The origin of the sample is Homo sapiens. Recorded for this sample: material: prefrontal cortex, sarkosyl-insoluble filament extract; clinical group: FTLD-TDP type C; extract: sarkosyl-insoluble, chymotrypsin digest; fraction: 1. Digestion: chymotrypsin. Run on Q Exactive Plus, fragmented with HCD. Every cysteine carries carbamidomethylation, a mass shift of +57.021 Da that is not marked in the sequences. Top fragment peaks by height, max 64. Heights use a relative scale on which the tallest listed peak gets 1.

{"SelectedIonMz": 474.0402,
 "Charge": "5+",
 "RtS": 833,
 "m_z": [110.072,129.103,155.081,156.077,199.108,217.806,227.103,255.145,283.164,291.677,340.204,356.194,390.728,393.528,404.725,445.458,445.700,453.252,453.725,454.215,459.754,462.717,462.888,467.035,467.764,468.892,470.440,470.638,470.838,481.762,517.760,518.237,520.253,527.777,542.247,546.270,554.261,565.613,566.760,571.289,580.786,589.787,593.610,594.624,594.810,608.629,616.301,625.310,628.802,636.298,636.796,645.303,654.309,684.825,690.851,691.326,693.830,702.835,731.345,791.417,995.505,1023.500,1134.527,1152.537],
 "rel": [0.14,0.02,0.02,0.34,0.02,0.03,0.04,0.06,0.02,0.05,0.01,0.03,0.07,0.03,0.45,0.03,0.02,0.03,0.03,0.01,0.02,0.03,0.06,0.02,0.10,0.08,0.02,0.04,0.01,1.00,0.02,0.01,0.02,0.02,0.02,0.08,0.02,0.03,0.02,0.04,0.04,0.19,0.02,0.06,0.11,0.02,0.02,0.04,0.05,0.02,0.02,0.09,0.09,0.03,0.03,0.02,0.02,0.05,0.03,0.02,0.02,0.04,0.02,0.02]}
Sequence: TRRAPPEPGPESGQARGEHTVH
Match probability: 0.99
Alternatives: none found
Mods: none | Intensity explained: 77% | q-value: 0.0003 | Stretches of unproven order: T1-P5, Q14-E18
What each peak is:
y1 156.077
y2 255.145
y3 356.194
y9++ 517.760
y10++ 546.270
y11++ 589.787
y11+++ 393.528
y12++ 654.309
y13++ 702.835
y13+++ 468.892
y14++ 731.345
y15+++ 520.253
b5++ 291.677
b6++ 340.204
b7++ 404.725
b8++ 453.252
b9++ 481.762
b11++ 594.810
b18+++ 625.310
y11-H2O++ 580.786
y12-H2O++ 645.303
y13-H2O++ 693.830
b5-NH3++ 283.164
b7-NH3 791.417
prec-H2O^5 470.440
prec-NH3^5 470.638
int PG 155.081
int PE-CO 199.108
int PE 227.103
imm. H 110.072
prec-NH3^5 M+1 470.838